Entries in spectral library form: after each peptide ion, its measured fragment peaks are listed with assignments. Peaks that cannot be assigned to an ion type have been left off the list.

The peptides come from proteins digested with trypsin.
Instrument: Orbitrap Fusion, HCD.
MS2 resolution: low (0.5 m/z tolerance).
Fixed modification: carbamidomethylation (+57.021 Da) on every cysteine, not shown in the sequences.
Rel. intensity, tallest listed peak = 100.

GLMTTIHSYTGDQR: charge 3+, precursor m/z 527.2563
136.1	17	imm(Y)
143.1	100	a2
157.1	11	y1-H2O
171.1	31	b2
175.2	12	y1
303.2	61	y2
475.2	10	y4
482.2	26	y8²⁺
576.3	14	y5
589.3	16	y10²⁺ or a6
639.8	47	y11²⁺ or b12²⁺
696.3	24	y12-H2O²⁺
705.3	50	y12²⁺
739.3	17	y6
740.4	10	y6 M+1
826.3	56	y7
827.3	26	y7 M+1
963.4	27	y8
964.4	12	y8 M+1
Confidence: firm

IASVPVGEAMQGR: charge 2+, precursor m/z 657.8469
175.1	6	y1
185.1	14	b2
254.2	22	b3-H2O
272.2	15	b3
353.2	15	b4-H2O
371.2	4	b4
472.7	26	y9²⁺
491.2	4	y4
522.3	4	y10²⁺
550.3	4	b6-NH3
562.3	6	y5
648.8	5	precursor-H2O²⁺
748.3	16	y7
749.3	6	y7 M+1
847.4	7	y8
944.4	100	y9
945.4	48	y9 M+1
1130.5	9	y11
1131.5	4	y11 M+1
Confidence: firm